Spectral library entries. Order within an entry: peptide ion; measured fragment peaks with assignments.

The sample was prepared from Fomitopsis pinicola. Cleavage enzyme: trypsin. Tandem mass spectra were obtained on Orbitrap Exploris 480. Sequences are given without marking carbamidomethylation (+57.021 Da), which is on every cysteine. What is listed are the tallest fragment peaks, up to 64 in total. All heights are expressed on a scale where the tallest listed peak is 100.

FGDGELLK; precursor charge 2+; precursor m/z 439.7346
> peak(120.081, 100) <Imm-F>
> peak(129.102, 20) <y1-H2O>
> peak(130.086, 8) <y1-NH3>
> peak(130.769, 3)
> peak(136.076, 8)
> peak(141.103, 4)
> peak(147.113, 11) <y1>
> peak(159.094, 6)
> peak(159.113, 25)
> peak(173.129, 10)
> peak(175.120, 11)
> peak(177.103, 9) <a2>
> peak(180.640, 4)
> peak(187.108, 9)
> peak(199.179, 5)
> peak(206.996, 3)
> peak(226.541, 46)
> peak(226.572, 11)
> peak(242.152, 5)
> peak(243.134, 4) <internal EL>
> peak(260.196, 8) <y2>
> peak(357.375, 4)
> peak(359.668, 4)
> peak(373.281, 4) <y3>
> peak(388.178, 4)
> peak(402.964, 4)
> peak(421.834, 6)
> peak(466.245, 7)
> peak(491.909, 4)
> peak(559.343, 8) <y5>
> peak(601.399, 4)
> peak(642.339, 4)
> peak(651.307, 7)
> peak(674.370, 6) <y6>
> peak(731.392, 21) <y7>
> peak(764.386, 4)
> peak(775.354, 9)
> peak(888.448, 5)
Est. probability: 99%

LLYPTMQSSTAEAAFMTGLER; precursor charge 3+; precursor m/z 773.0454
> peak(120.081, 49) <Imm-F>
> peak(136.076, 52) <Imm-Y>
> peak(171.113, 4) <internal GL>
> peak(173.092, 7) <internal TA>
> peak(175.119, 25) <y1>
> peak(191.118, 6)
> peak(199.108, 7) <internal PT>
> peak(199.180, 43) <a2>
> peak(201.087, 22) <internal AE>
> peak(203.117, 6)
> peak(226.529, 11)
> peak(226.561, 46)
> peak(227.175, 67) <b2>
> peak(251.121, 8) <internal FM-CO>
> peak(272.124, 7) <internal AEA>
> peak(279.117, 5) <internal FM>
> peak(287.135, 4) <y2-NH3>
> peak(304.162, 6) <y2>
> peak(312.138, 4)
> peak(345.217, 7)
> peak(390.238, 18) <b3>
> peak(417.247, 6) <y3>
> peak(418.209, 4) <y7-H2O^2+>
> peak(458.206, 15) <internal PTMQ>
> peak(474.267, 44) <y4>
> peak(475.203, 5)
> peak(543.764, 6)
> peak(545.242, 4) <internal PTMQS>
> peak(575.316, 66) <y5>
> peak(588.295, 7)
> peak(621.269, 7)
> peak(662.317, 6)
> peak(688.345, 6) <y6-H2O>
> peak(689.328, 7) <y6-NH3>
> peak(697.298, 9)
> peak(706.355, 70) <y6>
> peak(708.352, 9)
> peak(715.307, 8)
> peak(719.380, 5) <b6>
> peak(786.346, 5)
> peak(804.367, 4)
> peak(835.413, 5) <y7-H2O>
> peak(847.435, 7) <b7>
> peak(853.423, 100) <y7>
> peak(878.366, 5)
> peak(924.459, 58) <y8>
> peak(933.401, 16)
> peak(934.428, 8)
> peak(995.498, 36) <y9>
> peak(1004.432, 12)
> peak(1075.473, 7)
> peak(1096.469, 5)
> peak(1104.550, 7)
> peak(1122.545, 5) <b10>
> peak(1124.540, 23) <y10>
> peak(1175.566, 4) <b11-H2O>
> peak(1193.583, 8) <b11>
> peak(1195.590, 11)
> peak(1196.578, 7)
> peak(1296.624, 6) <y12>
> peak(1322.629, 4) <b12>
> peak(1383.645, 5) <y13>
> peak(1470.704, 6)
> peak(1471.680, 5)
Est. probability: 99%